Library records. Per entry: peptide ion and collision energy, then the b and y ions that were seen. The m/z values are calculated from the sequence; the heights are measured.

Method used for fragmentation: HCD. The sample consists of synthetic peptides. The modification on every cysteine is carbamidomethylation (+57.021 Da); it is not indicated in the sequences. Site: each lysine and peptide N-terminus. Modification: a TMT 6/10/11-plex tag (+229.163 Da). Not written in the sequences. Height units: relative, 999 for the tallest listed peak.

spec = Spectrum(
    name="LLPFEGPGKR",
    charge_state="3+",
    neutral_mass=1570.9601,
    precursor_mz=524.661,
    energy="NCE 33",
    mz=[175.1190, 343.2543, 343.7292, 372.2399, 436.7612, 456.3383, 558.8218, 615.3638, 699.4315, 700.4595, 829.5021, 886.5236],
    intensity=[50, 110, 40, 999, 10, 230, 190, 110, 30, 60, 130, 20],
    ann=["y1", "b1", "y4(2+)", "y5(2+)", "y6(2+)", "b2", "y8(2+)", "y9(2+)", "b9(2+)", "b4", "b5", "b6"]
)

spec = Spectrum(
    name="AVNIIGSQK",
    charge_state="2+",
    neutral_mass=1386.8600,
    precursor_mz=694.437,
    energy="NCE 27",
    mz=[301.2073, 376.2757, 400.2757, 504.3343, 514.3187, 591.3663, 627.4027, 648.3878, 740.4868, 761.4719, 797.5082, 874.5559, 884.5403, 988.5989, 1012.5989, 1087.6672],
    intensity=[529, 350, 689, 120, 430, 180, 699, 999, 689, 779, 120, 180, 90, 430, 70, 250],
    ann=["b1", "y1", "b2", "y2", "b3", "y3", "b4", "y4", "b5", "y5", "b6", "y6", "b7", "y7", "b8", "y8"]
)

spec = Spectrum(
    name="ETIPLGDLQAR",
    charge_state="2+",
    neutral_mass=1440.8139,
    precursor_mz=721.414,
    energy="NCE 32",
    mz=[175.1190, 246.1561, 359.2128, 374.2146, 435.2456, 460.2605, 487.2987, 573.3445, 602.3256, 659.3471, 670.3973, 772.4312, 783.4814, 840.5028, 869.4839, 955.5298, 982.5680, 1068.6139, 1083.6157, 1196.6724, 1267.7096],
    intensity=[210, 40, 330, 30, 10, 579, 899, 889, 30, 70, 30, 50, 120, 40, 999, 639, 140, 100, 260, 60, 80],
    ann=["y1", "y2", "b1", "y3", "y8(2+)", "b2", "y4", "b3", "y5", "y6", "b4", "y7", "b5", "b6", "y8", "b7", "y9", "b8", "y10", "b9", "b10"]
)

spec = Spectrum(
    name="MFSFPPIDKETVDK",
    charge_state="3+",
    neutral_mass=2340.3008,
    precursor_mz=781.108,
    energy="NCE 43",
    mz=[361.2107, 376.2757, 491.3027, 508.2791, 589.3633, 590.3711, 595.3112, 646.8768, 691.4188, 742.3796, 751.9451, 800.4716, 820.4614, 825.9519, 839.4323, 917.5217, 1164.5961, 1177.7192, 1292.7462, 1502.8831],
    intensity=[789, 999, 200, 480, 240, 130, 749, 20, 160, 340, 70, 170, 90, 10, 20, 30, 30, 20, 20, 20],
    ann=["b1", "y1", "y2", "b2", "y6(2+)", "y3", "b3", "y7(2+)", "y4", "b4", "y9(2+)", "y10(2+)", "y5", "b10(2+)", "b5", "y12(2+)", "b8", "y6", "y7", "y9"]
)